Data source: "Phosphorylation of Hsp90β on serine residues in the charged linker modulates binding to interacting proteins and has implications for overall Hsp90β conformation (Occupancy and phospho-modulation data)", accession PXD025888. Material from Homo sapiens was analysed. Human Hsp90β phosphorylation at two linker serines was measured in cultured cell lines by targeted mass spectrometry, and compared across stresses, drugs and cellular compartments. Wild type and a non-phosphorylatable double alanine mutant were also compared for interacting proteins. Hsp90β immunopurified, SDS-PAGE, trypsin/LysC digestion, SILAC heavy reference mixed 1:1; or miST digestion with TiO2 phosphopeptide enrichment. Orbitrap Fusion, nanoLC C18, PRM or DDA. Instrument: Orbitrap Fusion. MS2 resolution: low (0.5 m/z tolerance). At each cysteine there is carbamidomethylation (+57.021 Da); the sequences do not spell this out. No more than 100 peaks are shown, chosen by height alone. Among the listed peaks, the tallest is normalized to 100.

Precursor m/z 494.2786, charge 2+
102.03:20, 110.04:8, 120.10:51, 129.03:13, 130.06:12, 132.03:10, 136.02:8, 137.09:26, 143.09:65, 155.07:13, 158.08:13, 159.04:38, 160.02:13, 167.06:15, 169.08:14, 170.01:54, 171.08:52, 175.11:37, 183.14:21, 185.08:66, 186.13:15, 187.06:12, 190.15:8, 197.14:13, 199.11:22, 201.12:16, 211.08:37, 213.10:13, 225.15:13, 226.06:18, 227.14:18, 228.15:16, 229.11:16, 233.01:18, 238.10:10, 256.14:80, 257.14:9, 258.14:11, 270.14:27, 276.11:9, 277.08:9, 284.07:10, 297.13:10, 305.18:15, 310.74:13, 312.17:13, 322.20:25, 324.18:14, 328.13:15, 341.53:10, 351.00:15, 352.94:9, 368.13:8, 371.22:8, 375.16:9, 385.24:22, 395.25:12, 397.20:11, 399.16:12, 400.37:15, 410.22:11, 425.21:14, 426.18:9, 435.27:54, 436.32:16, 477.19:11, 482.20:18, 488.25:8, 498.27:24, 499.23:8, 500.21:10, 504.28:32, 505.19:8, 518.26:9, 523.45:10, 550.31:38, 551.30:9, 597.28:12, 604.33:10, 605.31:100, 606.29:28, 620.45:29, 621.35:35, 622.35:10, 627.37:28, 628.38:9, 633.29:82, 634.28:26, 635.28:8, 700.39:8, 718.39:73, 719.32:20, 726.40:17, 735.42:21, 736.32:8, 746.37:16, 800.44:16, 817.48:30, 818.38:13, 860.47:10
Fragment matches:
185.08 → y1 +R(+10)
256.14 → y2 +A
371.22 → y3 +D
518.26 → y4 +F
605.31 → y5 +S
718.39 → y6 +I
817.48 → y7 +V
270.14 → b3 +GIV
167.06 → y1-H2O
238.10 → y2-H2O
500.21 → y4-H2O
700.39 → y6-H2O
800.44 → y7-NH3
143.09 → a2
120.10 → immonium F
606.29 → y5 iso1
719.32 → y6 iso1
818.38 → y7 iso1
First choice: GIVISFDAR(+10), 99%
Molecular formula: C38[13C]6H72N8[15N]4O13; Monoisotopic mass: 986.5424 Da; Error: +0.2 ppm; Bonds covered: 7 of 8; Taxon: Homo sapiens; Precursor neutral mass: 986.543 Da